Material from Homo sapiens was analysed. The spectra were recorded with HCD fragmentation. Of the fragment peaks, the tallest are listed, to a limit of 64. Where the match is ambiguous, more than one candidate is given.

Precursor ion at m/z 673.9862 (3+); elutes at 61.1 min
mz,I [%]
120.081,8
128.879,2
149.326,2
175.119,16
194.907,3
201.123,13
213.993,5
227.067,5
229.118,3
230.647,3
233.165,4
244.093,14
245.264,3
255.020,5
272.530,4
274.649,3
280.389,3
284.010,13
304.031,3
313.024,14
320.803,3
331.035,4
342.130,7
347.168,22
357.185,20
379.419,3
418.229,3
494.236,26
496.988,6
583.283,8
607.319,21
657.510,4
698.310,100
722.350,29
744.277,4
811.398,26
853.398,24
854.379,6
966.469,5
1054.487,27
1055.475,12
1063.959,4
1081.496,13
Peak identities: 120.08 -> Imm-F, 175.12 -> y1, 201.12 -> internal DI-CO, 229.12 -> internal DI, 244.09 -> internal QD, 342.13 -> internal PED, 347.17 -> y3, 357.19 -> b3, 494.24 -> y4, 583.28 -> b5, 607.32 -> y5, 698.31 -> b6, 722.35 -> y6, 811.40 -> b7, 853.40 -> y7, 966.47 -> y8, 1054.49 -> b9, 1081.50 -> y9
Sequences that fit:
* REAPEDIQDLMDIFGDR (99%)
Matched intensity: 76%
Backbone bonds with an ion: 12 of 16
Residues the ladder does not order: R1-A3, P4-E5, G15-D16